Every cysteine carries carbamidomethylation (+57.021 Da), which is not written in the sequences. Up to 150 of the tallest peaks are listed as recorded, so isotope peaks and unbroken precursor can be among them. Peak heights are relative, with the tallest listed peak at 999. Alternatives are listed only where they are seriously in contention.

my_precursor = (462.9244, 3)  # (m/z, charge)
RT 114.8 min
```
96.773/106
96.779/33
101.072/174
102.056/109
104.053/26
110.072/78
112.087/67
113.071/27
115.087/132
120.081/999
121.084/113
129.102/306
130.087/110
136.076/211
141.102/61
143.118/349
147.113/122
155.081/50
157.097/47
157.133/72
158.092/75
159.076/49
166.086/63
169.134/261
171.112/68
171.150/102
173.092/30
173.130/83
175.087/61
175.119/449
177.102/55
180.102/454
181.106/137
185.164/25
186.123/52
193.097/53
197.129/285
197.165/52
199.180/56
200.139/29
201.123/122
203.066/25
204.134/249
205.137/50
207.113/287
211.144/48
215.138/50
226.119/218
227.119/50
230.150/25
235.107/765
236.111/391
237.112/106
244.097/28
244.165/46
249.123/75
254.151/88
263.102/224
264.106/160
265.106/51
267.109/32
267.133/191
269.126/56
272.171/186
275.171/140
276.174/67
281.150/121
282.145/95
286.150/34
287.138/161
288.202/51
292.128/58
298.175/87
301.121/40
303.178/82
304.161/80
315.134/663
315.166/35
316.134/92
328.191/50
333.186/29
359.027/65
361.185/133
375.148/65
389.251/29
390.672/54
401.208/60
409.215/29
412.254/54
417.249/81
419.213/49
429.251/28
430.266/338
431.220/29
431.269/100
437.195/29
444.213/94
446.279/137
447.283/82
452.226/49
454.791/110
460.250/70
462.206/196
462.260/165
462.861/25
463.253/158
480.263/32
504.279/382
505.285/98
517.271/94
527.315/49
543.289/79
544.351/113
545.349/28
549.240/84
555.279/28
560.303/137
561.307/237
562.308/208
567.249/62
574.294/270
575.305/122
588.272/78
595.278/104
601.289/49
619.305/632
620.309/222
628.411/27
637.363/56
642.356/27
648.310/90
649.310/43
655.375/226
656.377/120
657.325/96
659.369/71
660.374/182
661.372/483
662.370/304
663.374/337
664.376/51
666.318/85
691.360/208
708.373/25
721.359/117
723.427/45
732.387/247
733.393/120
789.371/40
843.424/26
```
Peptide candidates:
* KTSLPQIDSLER (0.99)
Modifications: none
Elemental formula: C59H103N17O21
Bond coverage: 9 of 11
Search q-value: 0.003
Measured neutral mass: 1385.751 Da
Specificity: one end was not made by the enzyme
Order taken from the database: K1-T2, S3-L4
Fragment matches: [(101.07, "imm Q"), (102.06, "imm E"), (112.09, "imm R-NH3"), (158.09, "y1-NH3"), (175.12, "y1"), (230.15, "b2"), (286.15, "y2-H2O"), (287.14, "y2-NH3"), (304.16, "y2"), (328.19, "b6^2"), (412.25, "b4-H2O"), (417.25, "y3"), (430.27, "b4"), (431.27, "b4 13C"), (504.28, "y4"), (505.29, "y4 13C"), (527.32, "b5"), (601.29, "y5-H2O"), (619.31, "y5"), (620.31, "y5 13C"), (637.36, "b6-H2O"), (655.38, "b6"), (656.38, "b6 13C"), (732.39, "y6"), (733.39, "y6 13C"), (843.42, "y7-NH3")]

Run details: Recorded for this sample: organism: Synechococcus; treatment: cyanophage infection. The protease here was trypsin. Setup: Q Exactive, HCD.